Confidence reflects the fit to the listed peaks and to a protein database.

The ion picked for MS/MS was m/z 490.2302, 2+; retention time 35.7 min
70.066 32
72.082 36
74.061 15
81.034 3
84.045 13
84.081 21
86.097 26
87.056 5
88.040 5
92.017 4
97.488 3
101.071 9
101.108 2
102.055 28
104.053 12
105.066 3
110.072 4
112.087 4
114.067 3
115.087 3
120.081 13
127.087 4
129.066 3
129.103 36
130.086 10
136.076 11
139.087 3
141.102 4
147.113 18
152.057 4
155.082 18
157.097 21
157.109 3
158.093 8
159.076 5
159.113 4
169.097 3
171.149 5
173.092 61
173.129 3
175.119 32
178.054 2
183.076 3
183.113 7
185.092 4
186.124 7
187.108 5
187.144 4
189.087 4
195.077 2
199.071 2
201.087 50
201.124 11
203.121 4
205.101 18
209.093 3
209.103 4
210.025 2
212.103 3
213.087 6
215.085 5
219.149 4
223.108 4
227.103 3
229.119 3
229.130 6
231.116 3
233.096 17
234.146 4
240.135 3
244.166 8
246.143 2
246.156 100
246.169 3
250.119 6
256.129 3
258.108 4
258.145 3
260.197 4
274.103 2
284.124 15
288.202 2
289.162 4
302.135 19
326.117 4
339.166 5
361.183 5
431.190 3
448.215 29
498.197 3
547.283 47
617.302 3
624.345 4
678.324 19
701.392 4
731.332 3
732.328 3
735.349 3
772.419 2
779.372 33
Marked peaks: 72.082: V immonium | 74.061: T immonium | 84.045: E-H2O immonium | 88.040: D immonium | 102.055: E immonium | 104.053: M immonium | 112.087: R-NH3 immonium | 157.109: y1-H2O | 158.093: y1-NH3 | 159.113: internal VS-CO | 169.097: internal VS-H2O | 173.092: a2 | 175.119: y1 | 183.076: b2-H2O | 187.108: internal VS | 201.087: b2 | 203.121: internal MV-CO | 205.101: internal TM-CO | 215.085: internal TM-H2O | 229.130: y2-NH3 | 231.116: internal MV | 233.096: internal TM | 246.156: y2 | 274.103: internal SDA | 284.124: b3-H2O | 302.135: b3 | 361.183: y3 | 431.190: y4-NH3 | 448.215: y4 | 547.283: y5 | 678.324: y6 | 779.372: y7
Proposed peptide: AETMVSDAR
Estimated confidence: 0.99
Mods: none
Monoisotopic mass: 978.4440 Da
Share of listed intensity explained: 58%
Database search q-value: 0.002
Precursor neutral mass: 978.446 Da
Order not fixed by the main ion series: A1-E2

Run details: Experimental condition: organism: Montipora capitata; material: coral tissue and skeletal matrix. The peptides come from proteins digested with trypsin. Instrument = Q Exactive; fragmentation = HCD.